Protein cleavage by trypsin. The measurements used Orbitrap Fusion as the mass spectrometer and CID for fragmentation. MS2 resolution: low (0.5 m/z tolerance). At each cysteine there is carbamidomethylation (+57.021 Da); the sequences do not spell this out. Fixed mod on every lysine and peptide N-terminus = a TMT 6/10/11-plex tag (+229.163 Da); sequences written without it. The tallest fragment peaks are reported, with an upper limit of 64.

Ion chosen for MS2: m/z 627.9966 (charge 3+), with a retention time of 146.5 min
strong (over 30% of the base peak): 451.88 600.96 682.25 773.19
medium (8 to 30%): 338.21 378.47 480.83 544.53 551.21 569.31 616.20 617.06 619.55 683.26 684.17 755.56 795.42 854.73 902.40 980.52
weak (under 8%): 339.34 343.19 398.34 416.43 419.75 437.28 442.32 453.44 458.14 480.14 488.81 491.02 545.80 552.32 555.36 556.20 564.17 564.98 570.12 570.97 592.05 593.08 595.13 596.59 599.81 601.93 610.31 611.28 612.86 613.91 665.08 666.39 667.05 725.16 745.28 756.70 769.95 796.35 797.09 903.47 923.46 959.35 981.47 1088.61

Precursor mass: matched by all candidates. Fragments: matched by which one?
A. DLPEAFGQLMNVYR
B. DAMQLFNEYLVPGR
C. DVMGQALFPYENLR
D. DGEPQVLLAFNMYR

The peptide is DLPEAFGQLMNVYR (A).

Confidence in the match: 99%
Peak assignments:
- y2, 338.21
- y3, 437.28
- y4, 551.21
- y5, 682.25
- y6, 795.42
- y7, 923.46
- y8, 980.52
- y10²⁺, 599.81
- b2, 458.14
- b3, 555.36
- b5, 755.56
- b5²⁺, 378.47
- b6, 902.40
- b6²⁺, 451.88
- b7, 959.35
- b8²⁺, 544.53
- b9²⁺, 600.96
- b12²⁺, 773.19
- b13²⁺, 854.73
- y4 M+1, 552.32
- y5 M+1, 683.26
- b5 M+1, 756.70
- y6 M+1, 796.35
- y8 M+1, 981.47